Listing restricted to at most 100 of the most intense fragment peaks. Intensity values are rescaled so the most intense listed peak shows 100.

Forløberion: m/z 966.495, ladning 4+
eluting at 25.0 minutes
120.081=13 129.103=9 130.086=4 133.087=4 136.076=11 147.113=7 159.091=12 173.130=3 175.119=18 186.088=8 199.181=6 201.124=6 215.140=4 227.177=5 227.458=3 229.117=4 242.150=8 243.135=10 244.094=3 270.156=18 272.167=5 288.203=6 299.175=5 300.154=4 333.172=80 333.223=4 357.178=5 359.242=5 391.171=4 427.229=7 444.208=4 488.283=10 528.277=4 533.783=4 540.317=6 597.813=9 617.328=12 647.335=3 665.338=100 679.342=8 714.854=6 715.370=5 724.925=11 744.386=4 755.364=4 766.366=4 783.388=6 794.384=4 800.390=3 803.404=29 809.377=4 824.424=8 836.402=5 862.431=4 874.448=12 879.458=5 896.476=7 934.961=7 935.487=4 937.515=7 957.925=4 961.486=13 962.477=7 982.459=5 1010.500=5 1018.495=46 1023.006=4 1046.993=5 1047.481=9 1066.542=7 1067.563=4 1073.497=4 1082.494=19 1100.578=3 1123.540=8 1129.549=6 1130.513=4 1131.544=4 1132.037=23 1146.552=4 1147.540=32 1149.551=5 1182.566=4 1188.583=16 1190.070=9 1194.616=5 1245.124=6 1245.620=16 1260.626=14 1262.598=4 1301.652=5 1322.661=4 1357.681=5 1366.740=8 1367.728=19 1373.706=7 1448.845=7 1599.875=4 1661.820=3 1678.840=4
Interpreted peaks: none made
Peptide call: not identified
Neutral mass: 3861.951 Da

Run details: Sample conditions: strain: H9c2. The sample was digested using trypsin. Fragment ions were generated by HCD.